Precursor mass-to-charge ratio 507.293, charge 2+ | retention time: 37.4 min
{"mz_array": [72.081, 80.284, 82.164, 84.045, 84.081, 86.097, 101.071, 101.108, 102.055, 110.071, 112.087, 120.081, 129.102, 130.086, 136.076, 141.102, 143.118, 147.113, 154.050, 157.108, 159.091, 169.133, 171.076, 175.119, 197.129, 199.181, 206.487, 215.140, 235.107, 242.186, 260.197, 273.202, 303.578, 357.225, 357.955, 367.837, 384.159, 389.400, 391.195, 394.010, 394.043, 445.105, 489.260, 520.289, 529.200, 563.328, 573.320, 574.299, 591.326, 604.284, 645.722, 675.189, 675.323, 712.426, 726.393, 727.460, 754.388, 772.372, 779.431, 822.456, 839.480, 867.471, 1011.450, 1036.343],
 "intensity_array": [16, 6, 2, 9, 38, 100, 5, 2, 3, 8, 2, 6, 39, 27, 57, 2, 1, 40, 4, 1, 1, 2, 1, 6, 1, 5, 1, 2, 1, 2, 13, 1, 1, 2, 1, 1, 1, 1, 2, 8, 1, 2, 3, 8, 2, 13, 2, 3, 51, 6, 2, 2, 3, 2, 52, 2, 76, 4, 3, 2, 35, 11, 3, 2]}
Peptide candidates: {"RSLYAYLK": "99%"}
Modified residues: none; Chemical formula: C48H76N12O12; Calculated monoisotopic mass: 1012.5706 Da; Explained intensity: 80%; Bonds covered: 5 of 7; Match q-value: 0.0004; Order taken from the database: R1-L3
Annotated peaks: 84.081 is Imm-K-NH3; 86.097 is Imm-L/I; 101.108 is Imm-K; 112.087 is Imm-R-NH3; 129.102 is y1-H2O; 130.086 is y1-NH3; 136.076 is Imm-Y; 147.113 is y1; 235.107 is internal YA; 242.186 is y2-H2O; 260.197 is y2; 357.225 is b3; 520.289 is b4; 563.328 is a5; 573.320 is b5-H2O; 574.299 is b5-NH3; 591.326 is b5; 726.393 is a6; 754.388 is b6; 839.480 is a7; 867.471 is b7

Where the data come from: This one is from Schistosoma mansoni. Cleaved with trypsin.